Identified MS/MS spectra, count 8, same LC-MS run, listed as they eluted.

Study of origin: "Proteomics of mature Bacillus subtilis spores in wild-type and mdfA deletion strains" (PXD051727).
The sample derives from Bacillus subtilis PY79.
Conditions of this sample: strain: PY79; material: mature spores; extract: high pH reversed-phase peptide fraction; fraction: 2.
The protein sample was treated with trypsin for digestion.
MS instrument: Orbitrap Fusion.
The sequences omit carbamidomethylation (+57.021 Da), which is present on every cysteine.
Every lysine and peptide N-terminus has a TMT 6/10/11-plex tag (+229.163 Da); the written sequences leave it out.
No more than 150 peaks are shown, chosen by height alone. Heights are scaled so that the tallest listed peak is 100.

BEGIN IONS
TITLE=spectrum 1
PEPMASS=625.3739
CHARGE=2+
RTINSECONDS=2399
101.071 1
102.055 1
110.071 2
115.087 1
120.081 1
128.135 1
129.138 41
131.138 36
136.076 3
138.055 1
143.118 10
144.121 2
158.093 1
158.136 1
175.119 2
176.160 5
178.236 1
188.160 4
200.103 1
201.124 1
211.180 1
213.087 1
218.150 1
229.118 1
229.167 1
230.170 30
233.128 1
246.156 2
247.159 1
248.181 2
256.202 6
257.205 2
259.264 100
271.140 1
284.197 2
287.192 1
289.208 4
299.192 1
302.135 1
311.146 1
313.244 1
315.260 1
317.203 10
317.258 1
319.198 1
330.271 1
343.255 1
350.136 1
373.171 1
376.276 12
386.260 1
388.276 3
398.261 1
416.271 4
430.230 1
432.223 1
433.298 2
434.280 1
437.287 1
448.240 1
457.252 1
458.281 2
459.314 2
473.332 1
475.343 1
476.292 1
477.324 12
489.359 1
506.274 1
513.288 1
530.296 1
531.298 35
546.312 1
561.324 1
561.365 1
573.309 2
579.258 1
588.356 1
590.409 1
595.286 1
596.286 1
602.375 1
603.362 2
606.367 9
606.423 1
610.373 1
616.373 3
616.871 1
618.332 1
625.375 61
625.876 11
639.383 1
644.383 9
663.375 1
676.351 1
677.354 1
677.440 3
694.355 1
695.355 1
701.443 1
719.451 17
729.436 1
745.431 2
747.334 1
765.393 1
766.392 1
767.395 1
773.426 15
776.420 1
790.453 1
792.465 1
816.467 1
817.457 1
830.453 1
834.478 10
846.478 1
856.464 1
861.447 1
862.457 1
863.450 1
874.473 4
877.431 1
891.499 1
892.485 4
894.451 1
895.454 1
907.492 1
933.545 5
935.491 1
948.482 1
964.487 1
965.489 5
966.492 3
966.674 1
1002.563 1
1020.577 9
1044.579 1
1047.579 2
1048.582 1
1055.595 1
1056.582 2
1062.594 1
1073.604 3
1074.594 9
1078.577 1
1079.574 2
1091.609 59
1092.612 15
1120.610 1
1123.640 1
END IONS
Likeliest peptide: SVDIETK [0.99]
Chemical formula: C49[13C]8H98N10[15N]2O18 | Explained intensity: 52% | Bonds covered: 6 of 6 | Taxon: Bacillus subtilis | Neutral mass: 1248.733 Da
Ions assigned:
| m/z | ion |
|---|---|
| 625.375 | parent++ |
| 129.138 | tag reporter |
| 131.138 | tag reporter |
| 531.298 | b3+ |
| 230.170 | tag ion |
| 719.451 | y4+ |
| 773.426 | b5+ |
| 376.276 | y1+ |
| 477.324 | y2+ |
| 625.876 | parent++ isotope |
| 317.203 | b1+ |
| 834.478 | y5+ |
| 606.367 | y3+ |
| 644.383 | b4+ |
| 933.545 | y6+ |
| 416.271 | b2+ |
| 874.473 | b6+ |
| 289.208 | a1+ |
| 388.276 | a2+ |
| 616.373 | parent-H2O++ |
| 459.314 | y2-H2O+ |
| 745.431 | a5+ |
| 588.356 | y3-H2O+ |
| 846.478 | a6+ |
| 856.464 | b6-H2O+ |
| 398.261 | b2-H2O+ |
| 128.135 | tag reporter |
| 816.467 | y5-H2O+ |
| 817.457 | y5-NH3+ |
| 513.288 | b3-H2O+ |
| 701.443 | y4-H2O+ |
| 102.055 | imm E |
| 616.871 | parent-H2O++ isotope |

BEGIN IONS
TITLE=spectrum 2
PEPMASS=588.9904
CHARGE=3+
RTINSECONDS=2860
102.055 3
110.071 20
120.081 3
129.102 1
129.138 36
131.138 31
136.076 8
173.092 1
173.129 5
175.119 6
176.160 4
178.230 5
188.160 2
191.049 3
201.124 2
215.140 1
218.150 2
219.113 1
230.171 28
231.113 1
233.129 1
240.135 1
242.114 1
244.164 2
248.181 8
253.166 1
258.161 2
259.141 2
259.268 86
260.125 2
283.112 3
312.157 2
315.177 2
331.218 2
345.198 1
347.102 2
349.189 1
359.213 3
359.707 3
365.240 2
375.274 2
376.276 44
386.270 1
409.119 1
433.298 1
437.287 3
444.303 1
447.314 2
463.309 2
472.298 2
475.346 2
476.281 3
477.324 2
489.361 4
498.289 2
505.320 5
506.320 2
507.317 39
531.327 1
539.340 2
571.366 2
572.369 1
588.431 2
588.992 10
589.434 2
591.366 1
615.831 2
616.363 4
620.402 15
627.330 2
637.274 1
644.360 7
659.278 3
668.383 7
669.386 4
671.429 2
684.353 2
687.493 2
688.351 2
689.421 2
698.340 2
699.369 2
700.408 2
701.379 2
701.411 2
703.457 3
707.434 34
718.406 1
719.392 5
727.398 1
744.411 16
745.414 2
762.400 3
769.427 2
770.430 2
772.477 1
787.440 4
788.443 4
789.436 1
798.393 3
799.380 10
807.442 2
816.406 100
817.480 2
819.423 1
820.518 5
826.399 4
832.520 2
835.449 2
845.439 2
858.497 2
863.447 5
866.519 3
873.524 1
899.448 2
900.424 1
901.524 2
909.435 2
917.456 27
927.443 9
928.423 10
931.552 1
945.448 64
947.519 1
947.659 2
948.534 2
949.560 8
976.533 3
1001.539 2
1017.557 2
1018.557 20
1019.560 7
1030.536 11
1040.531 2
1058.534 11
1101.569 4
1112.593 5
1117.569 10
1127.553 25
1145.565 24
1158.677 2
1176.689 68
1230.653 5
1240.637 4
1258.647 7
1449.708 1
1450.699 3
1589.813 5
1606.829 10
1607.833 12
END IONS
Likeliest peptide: REEGDEISLMK [0.99]
Chemical formula: C69[13C]8H131N17[15N]2O25S | Explained intensity: 55% | Bonds covered: 10 of 10 | Taxon: Bacillus subtilis | Neutral mass: 1763.949 Da
Ions assigned:
| m/z | ion |
|---|---|
| 816.406 | b5+ |
| 945.448 | b6+ |
| 376.276 | y1+ |
| 507.317 | y2+ |
| 129.138 | tag reporter |
| 707.434 | y4+ |
| 131.138 | tag reporter |
| 230.171 | tag ion |
| 917.456 | a6+ |
| 1127.553 | b8-H2O+ |
| 1145.565 | b8+ |
| 620.402 | y3+ |
| 1058.534 | b7+ |
| 1030.536 | a7+ |
| 588.992 | parent+++ |
| 799.380 | b5-NH3+ |
| 1117.569 | a8+ |
| 928.423 | b6-NH3+ |
| 927.443 | b6-H2O+ |
| 949.560 | y6+ |
| 644.360 | b3+ |
| 1258.647 | b9+ |
| 820.518 | y5+ |
| 1230.653 | a9+ |
| 173.129 | int(IS-CO) |
| 1240.637 | b9-H2O+ |
| 616.363 | a3+ |
| 102.055 | imm E |
| 798.393 | b5-H2O+ |
| 201.124 | int(IS) |
| 1040.531 | b7-H2O+ |
| 701.379 | b4+ |
| 627.330 | b3-NH3+ |
| 684.353 | b4-NH3+ |
| 689.421 | y4-H2O+ |
| 258.161 | b2++ |
| 498.289 | b2-NH3+ |
| 386.270 | b1+ |
| 931.552 | y6-H2O+ |

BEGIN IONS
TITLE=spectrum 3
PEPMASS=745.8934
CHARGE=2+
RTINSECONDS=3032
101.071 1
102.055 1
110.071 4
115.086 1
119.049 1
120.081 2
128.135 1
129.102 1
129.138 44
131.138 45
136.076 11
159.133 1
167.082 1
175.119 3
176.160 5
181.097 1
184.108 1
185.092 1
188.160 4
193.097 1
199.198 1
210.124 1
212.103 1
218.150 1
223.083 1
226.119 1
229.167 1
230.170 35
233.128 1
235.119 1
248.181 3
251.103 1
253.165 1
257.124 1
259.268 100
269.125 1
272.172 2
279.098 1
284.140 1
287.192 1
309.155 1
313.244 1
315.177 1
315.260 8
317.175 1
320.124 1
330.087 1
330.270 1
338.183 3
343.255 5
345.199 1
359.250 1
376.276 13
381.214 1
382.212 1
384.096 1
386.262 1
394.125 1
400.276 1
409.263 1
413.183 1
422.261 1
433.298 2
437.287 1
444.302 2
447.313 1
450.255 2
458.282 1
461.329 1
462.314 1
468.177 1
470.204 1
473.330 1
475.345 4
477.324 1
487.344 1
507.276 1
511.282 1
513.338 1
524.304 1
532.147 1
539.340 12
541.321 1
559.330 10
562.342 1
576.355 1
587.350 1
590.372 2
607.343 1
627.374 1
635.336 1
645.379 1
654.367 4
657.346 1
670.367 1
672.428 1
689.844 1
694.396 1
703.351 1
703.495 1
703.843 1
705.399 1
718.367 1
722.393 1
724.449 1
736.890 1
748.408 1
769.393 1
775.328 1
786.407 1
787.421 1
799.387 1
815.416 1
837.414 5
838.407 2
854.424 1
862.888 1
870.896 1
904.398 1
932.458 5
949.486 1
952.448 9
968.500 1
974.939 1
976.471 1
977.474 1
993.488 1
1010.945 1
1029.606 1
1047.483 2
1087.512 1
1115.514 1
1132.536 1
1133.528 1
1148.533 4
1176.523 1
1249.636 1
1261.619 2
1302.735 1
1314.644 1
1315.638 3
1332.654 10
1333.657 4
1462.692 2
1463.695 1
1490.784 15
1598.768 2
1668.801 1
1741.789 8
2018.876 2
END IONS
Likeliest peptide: ITDYDDYK [0.99]
Chemical formula: C62[13C]8H105N11[15N]2O22 | Explained intensity: 50% | Bonds covered: 7 of 7 | Taxon: Bacillus subtilis | Neutral mass: 1489.772 Da
Ions assigned:
| m/z | ion |
|---|---|
| 131.138 | tag reporter |
| 129.138 | tag reporter |
| 230.170 | tag ion |
| 1490.784 | parent+ |
| 376.276 | y1+ |
| 539.340 | y2+ |
| 136.076 | imm Y |
| 559.330 | b3+ |
| 952.448 | b6+ |
| 315.260 | a1+ |
| 343.255 | b1+ |
| 837.414 | b5+ |
| 932.458 | y5+ |
| 1148.533 | y7+ |
| 654.367 | y3+ |
| 444.302 | b2+ |
| 1047.483 | y6+ |
| 722.393 | b4+ |
| 769.393 | y4+ |
| 128.135 | tag reporter |
| 1115.514 | b7+ |
| 394.125 | int(DYD) |
| 736.890 | parent-H2O++ |
| 694.396 | a4+ |
| 1087.512 | a7+ |
| 359.250 | y1-NH3+ |
| 541.321 | b3-H2O+ |

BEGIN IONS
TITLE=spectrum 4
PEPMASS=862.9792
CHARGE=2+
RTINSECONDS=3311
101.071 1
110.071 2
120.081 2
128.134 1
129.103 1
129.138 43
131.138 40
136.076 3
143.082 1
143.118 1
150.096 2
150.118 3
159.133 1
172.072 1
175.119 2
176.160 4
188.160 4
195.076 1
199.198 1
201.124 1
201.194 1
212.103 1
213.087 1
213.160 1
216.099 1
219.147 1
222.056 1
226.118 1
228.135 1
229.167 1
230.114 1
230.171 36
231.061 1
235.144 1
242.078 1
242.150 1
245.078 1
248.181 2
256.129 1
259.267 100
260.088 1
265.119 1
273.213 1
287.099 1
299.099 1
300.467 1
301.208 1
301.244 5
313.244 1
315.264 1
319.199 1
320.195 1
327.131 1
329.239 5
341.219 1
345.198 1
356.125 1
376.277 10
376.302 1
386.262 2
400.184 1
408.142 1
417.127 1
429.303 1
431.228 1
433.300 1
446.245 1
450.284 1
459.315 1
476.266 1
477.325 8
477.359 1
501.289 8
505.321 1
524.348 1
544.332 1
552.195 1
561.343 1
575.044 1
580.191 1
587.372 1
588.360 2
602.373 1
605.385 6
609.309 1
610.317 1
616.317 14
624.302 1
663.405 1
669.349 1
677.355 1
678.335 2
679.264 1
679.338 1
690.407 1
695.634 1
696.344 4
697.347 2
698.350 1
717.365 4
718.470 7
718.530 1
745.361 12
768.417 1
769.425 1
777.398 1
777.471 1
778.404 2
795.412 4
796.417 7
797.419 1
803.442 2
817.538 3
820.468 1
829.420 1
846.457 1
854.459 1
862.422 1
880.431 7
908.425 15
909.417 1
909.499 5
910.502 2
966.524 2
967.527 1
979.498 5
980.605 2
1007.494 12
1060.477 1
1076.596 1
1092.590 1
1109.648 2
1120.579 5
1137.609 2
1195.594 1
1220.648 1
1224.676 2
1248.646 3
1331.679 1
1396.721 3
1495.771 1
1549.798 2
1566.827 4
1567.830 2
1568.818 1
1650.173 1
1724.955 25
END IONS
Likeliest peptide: VGDDEYVLQTK [0.99]
Chemical formula: C71[13C]8H127N15[15N]2O25 | Explained intensity: 57% | Bonds covered: 10 of 10 | Taxon: Bacillus subtilis | Neutral mass: 1723.944 Da
Ions assigned:
| m/z | ion |
|---|---|
| 129.138 | tag reporter |
| 131.138 | tag reporter |
| 230.171 | tag ion |
| 1724.955 | parent+ |
| 908.425 | b6+ |
| 616.317 | b4+ |
| 745.361 | b5+ |
| 1007.494 | b7+ |
| 376.277 | y1+ |
| 501.289 | b3+ |
| 477.325 | y2+ |
| 718.470 | y4+ |
| 880.431 | a6+ |
| 605.385 | y3+ |
| 1120.579 | b8+ |
| 301.244 | a1+ |
| 329.239 | b1+ |
| 979.498 | a7+ |
| 717.365 | a5+ |
| 1396.721 | y10+ |
| 136.076 | imm Y |
| 817.538 | y5+ |
| 1248.646 | b9+ |
| 980.605 | y6+ |
| 1109.648 | y7+ |
| 588.360 | y3-NH3+ |
| 386.262 | b2+ |
| 1224.676 | y8+ |
| 459.315 | y2-H2O+ |
| 128.134 | tag reporter |
| 1220.648 | a9+ |
| 1092.590 | a8+ |
| 587.372 | y3-H2O+ |
| 1331.679 | b10-H2O+ |
| 417.127 | int(GDDE) |
| 101.071 | imm Q |
| 408.142 | int(DEY) |
| 341.219 | int(VLQ) |

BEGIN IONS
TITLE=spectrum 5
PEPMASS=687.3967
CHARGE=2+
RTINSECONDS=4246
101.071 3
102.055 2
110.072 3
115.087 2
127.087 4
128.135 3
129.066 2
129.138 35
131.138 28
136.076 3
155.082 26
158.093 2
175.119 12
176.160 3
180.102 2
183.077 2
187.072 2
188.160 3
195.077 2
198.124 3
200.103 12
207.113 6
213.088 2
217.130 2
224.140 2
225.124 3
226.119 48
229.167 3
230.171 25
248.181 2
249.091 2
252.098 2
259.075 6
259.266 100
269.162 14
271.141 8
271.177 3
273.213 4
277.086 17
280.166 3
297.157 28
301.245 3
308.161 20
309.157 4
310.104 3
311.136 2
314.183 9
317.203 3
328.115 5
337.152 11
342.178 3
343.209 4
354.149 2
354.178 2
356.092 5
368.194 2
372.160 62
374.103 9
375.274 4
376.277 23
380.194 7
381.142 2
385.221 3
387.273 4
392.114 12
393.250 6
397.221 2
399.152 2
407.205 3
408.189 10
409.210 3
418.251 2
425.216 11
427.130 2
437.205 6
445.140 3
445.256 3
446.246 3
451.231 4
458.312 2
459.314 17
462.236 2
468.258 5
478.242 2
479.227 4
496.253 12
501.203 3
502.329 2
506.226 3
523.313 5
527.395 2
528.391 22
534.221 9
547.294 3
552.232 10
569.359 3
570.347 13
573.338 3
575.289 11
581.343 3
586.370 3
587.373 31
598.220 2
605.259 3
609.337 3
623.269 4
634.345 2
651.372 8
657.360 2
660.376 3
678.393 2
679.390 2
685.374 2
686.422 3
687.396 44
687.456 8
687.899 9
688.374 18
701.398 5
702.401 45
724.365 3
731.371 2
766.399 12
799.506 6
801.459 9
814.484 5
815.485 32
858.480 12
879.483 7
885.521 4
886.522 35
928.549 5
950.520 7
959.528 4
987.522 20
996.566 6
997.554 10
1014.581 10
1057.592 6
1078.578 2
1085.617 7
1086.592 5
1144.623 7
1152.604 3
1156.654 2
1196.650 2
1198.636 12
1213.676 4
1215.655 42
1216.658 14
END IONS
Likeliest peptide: SEELIGEVLR [0.90]
Chemical formula: C57[13C]4H105N14[15N]O20 | Explained intensity: 20% | Bonds covered: 8 of 9 | Taxon: Bacillus subtilis | Neutral mass: 1372.779 Da
Ions assigned:
| m/z | ion |
|---|---|
| 687.396 | parent++ |
| 129.138 | tag reporter |
| 131.138 | tag reporter |
| 230.171 | tag ion |
| 987.522 | b7+ |
| 175.119 | y1+ |
| 858.480 | b6+ |
| 575.289 | b3+ |
| 687.899 | parent++ isotope |
| 801.459 | b5+ |
| 799.506 | y7+ |
| 1057.592 | y9+ |
| 1086.592 | b8+ |
| 928.549 | y8+ |
| 387.273 | y3+ |
| 959.528 | a7+ |
| 271.177 | y2-NH3+ |
| 446.246 | b2+ |
| 547.294 | a3+ |
| 573.338 | y5+ |
| 128.135 | tag reporter |
| 317.203 | b1+ |
| 158.093 | y1-NH3+ |
| 418.251 | a2+ |
| 102.055 | imm E |
| 678.393 | parent-H2O++ |

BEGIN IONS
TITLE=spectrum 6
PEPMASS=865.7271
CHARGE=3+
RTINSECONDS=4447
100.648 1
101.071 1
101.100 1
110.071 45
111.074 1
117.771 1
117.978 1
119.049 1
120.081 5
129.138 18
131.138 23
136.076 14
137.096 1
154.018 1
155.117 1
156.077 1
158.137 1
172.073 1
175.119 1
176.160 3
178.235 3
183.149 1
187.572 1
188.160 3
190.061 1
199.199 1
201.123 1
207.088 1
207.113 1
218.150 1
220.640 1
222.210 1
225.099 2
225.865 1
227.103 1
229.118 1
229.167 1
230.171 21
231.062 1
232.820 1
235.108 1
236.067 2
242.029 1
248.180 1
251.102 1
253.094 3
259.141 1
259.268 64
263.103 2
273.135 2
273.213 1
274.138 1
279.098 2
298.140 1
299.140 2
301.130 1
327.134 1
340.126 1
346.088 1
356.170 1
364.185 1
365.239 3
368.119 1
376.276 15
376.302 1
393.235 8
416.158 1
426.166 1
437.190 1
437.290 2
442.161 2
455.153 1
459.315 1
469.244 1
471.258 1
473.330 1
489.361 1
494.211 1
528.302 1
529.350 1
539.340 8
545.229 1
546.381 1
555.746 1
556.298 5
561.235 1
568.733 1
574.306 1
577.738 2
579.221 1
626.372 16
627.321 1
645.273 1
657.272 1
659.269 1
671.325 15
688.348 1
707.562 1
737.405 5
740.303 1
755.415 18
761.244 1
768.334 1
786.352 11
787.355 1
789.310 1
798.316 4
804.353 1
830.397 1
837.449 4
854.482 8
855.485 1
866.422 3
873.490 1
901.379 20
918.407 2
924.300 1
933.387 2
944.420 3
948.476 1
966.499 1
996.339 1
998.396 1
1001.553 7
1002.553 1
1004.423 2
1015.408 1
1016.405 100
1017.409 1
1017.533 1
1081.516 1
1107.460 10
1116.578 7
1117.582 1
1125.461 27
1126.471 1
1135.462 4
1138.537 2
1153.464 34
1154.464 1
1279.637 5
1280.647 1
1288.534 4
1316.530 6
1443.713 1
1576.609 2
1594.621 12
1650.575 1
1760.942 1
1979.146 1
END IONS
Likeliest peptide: YYDDDDHYYDFVESYK [0.99]
Chemical formula: C115[13C]8H161N21[15N]2O39 | Explained intensity: 73% | Bonds covered: 15 of 15 | Taxon: Bacillus subtilis | Neutral mass: 2594.159 Da
Ions assigned:
| m/z | ion |
|---|---|
| 1016.405 | b6+ |
| 110.071 | imm H |
| 1153.464 | b7+ |
| 131.138 | tag reporter |
| 230.171 | tag ion |
| 901.379 | b5+ |
| 129.138 | tag reporter |
| 755.415 | y4+ |
| 626.372 | y3+ |
| 671.325 | b3+ |
| 376.276 | y1+ |
| 136.076 | imm Y |
| 1594.621 | b10+ |
| 786.352 | b4+ |
| 393.235 | b1+ |
| 854.482 | y5+ |
| 539.340 | y2+ |
| 1116.578 | y7+ |
| 1001.553 | y6+ |
| 1316.530 | b8+ |
| 737.405 | y4-H2O+ |
| 1279.637 | y8+ |
| 556.298 | b2+ |
| 120.081 | imm F |
| 1288.534 | a8+ |
| 1135.462 | b7-H2O+ |
| 837.449 | y5-NH3+ |
| 365.239 | a1+ |
| 253.094 | int(DH) |
| 299.140 | int(YY-CO) |
| 442.161 | int(YYD) |
| 273.135 | int(HY-CO) |
| 279.098 | int(YD) |
| 1576.609 | b10-H2O+ |
| 263.103 | int(DF) |
| 225.099 | int(DH-CO) |
| 579.221 | int(DHYY) |
| 301.130 | int(HY) |
| 1117.582 | y7+ isotope |
| 787.355 | b4+ isotope |
| 426.166 | int(YDF) |
| 368.119 | int(DDH) |
| 327.134 | int(YY) |
| 998.396 | b6-H2O+ |
| 1002.553 | y6+ isotope |
| 416.158 | int(DHY) |
| 231.062 | int(DD) |
| 740.303 | b9++ |
| 768.334 | b4-H2O+ |
| 235.108 | int(DF-CO) |
| 346.088 | int(DDD) |
| 1017.409 | b6+ isotope |
| 229.118 | int(VE) |
| 528.302 | a2+ |
| 1154.464 | b7+ isotope |
| 855.485 | y5+ isotope |
| 251.102 | int(SY) |
| 201.123 | int(VE-CO) |
| 111.074 | imm H isotope |
| 1280.647 | y8+ isotope |
| 274.138 | int(HY-CO) isotope |

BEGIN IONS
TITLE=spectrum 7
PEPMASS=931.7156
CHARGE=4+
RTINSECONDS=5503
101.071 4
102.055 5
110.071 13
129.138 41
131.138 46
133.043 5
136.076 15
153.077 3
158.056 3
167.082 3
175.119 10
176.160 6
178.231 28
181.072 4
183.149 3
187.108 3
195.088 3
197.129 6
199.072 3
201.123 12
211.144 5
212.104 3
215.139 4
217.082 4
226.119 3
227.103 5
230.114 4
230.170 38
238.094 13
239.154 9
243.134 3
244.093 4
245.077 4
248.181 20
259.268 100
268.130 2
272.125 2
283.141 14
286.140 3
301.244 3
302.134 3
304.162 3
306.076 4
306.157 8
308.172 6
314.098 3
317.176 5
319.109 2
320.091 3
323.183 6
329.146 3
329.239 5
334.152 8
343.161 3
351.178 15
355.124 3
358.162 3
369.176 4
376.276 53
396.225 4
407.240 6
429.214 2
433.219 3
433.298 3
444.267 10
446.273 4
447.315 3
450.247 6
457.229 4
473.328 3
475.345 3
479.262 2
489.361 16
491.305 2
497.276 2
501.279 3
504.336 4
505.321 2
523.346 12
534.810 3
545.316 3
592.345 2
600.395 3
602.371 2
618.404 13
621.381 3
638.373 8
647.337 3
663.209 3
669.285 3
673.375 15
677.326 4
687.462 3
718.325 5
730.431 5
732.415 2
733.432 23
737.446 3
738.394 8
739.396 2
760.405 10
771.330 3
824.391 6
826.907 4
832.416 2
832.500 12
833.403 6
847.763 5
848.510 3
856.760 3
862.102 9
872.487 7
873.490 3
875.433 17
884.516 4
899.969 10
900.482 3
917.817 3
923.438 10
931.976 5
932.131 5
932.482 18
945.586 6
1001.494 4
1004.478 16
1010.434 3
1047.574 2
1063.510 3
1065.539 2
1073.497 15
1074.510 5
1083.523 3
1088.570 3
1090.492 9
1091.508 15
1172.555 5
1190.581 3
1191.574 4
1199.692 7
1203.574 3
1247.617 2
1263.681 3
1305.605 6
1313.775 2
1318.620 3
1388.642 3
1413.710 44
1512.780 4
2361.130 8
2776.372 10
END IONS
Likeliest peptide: VDTQSDESVDTCPSTPGQLTLGNM[Oxidation]LVDELK [0.98]
Chemical formula: C150[13C]8H261N37[15N]2O59S2 | Explained intensity: 38% | Bonds covered: 17 of 29 | Taxon: Bacillus subtilis | Neutral mass: 3722.833 Da
Ions assigned:
| m/z | ion |
|---|---|
| 376.276 | y1+ |
| 131.138 | tag reporter |
| 129.138 | tag reporter |
| 230.170 | tag ion |
| 733.432 | y4+ |
| 875.433 | b6+ |
| 489.361 | y2+ |
| 1004.478 | b7+ |
| 1091.508 | b8+ |
| 673.375 | b4+ |
| 1073.497 | b8-H2O+ |
| 283.141 | int(PGQ) |
| 618.404 | y3+ |
| 832.500 | y5+ |
| 444.267 | b2+ |
| 760.405 | b5+ |
| 1199.692 | y9-CH4SO+ |
| 945.586 | y6+ |
| 1305.605 | b10+ |
| 102.055 | imm E |
| 329.239 | b1+ |
| 133.043 | imm C(cam) |
| 457.229 | int(LVDE) |
| 101.071 | imm Q |
| 396.225 | int(PGQL) |
| 1190.581 | b9+ |
| 286.140 | int(PST) |
| 302.134 | int(SVD) |
| 545.316 | b3+ |
| 600.395 | y3-H2O+ |
| 1388.642 | b11-H2O+ |
| 343.161 | int(STPG) |
| 358.162 | int(DEL) |
| 1263.681 | y9+ |
| 1063.510 | a8+ |
| 301.244 | a1+ |
| 268.130 | int(PST-H2O) |
| 732.415 | a5+ |
| 319.109 | int(GNM[Oxidation]) |
| 497.276 | int(PGQLT) |

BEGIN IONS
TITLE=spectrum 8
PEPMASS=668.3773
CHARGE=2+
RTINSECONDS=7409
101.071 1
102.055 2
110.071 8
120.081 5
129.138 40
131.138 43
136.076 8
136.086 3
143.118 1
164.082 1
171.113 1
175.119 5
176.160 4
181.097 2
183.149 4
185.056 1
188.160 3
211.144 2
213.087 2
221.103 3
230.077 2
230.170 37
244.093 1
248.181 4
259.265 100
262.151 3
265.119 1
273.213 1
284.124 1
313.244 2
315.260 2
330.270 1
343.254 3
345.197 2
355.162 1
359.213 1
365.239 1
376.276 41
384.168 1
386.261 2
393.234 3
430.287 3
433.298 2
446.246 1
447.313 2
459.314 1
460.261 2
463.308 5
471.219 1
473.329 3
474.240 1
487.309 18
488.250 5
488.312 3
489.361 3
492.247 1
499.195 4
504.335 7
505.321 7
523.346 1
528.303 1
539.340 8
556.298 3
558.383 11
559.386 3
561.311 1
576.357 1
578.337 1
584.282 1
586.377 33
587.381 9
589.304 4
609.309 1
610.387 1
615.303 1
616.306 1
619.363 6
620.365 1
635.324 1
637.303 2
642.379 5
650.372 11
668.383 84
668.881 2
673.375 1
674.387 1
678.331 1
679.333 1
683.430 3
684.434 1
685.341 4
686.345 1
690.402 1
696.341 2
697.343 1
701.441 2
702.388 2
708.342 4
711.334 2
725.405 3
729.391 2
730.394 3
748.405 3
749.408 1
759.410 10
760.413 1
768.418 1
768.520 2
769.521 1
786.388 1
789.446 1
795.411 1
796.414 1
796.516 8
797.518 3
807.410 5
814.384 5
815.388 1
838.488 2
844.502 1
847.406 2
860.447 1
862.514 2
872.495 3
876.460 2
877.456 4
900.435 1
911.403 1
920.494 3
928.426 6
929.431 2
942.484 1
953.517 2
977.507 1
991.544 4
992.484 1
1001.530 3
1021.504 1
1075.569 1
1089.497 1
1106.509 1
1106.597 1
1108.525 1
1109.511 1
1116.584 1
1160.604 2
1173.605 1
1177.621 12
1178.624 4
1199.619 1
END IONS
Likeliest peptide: DEYAVIAIGR [0.90]
Chemical formula: C57[13C]4H99N14[15N]O18 | Explained intensity: 21% | Bonds covered: 7 of 9 | Taxon: Bacillus subtilis | Neutral mass: 1334.740 Da
Ions assigned:
| m/z | ion |
|---|---|
| 131.138 | tag reporter |
| 129.138 | tag reporter |
| 230.170 | tag ion |
| 136.076 | imm Y |
| 807.410 | b5+ |
| 175.119 | y1+ |
| 708.342 | b4+ |
| 920.494 | b6+ |
| 345.197 | b1+ |
| 102.055 | imm E |
| 637.303 | b3+ |
| 862.514 | y8+ |
| 609.309 | a3+ |
| 474.240 | b2+ |
| 446.246 | a2+ |
Likely also present: YYEENPTFIQPESR (3+, m/z 668.00): y2+ 262.151, y4+ 488.250, b2+ 556.298, y5+ 616.306, b3+ 685.341, y6+ 729.391, b4+ 814.384, y7+ 876.460, b5+ 928.426, y8+ 977.507